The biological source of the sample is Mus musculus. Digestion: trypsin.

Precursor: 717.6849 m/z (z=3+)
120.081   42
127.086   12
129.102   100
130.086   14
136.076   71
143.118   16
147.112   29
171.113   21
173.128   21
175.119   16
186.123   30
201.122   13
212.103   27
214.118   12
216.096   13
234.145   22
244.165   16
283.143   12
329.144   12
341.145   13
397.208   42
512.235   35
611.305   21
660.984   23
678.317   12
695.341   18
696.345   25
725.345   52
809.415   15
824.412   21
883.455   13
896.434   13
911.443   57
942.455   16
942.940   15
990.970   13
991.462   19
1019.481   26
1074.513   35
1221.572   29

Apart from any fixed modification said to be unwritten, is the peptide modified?
No, there is none to report.

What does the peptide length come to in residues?
The peptide is 18 residues long.

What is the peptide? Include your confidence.
LGPNEQYKFYSVNVDYSK
Match confidence: 0.99
Other contenders: none close

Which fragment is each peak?
y1-H2O at 129.102, imm Y at 136.076, y8 at 911.443, y6 at 725.345, imm F at 120.081, y3 at 397.208, y9 at 1074.513, y4 at 512.235, internal VN-CO at 186.123, y10 at 1221.572, y1 at 147.112, internal PN at 212.103, y17 2+ at 1019.481, y16 3+ at 660.984, y2 at 234.145, y7 at 824.412, b2 at 171.113, y5 at 611.305, a2 at 143.118, y15 2+ at 942.455, y1-NH3 at 130.086, y16 2+ at 990.970, internal PNE at 341.145, internal VN at 214.118, internal NVD at 329.144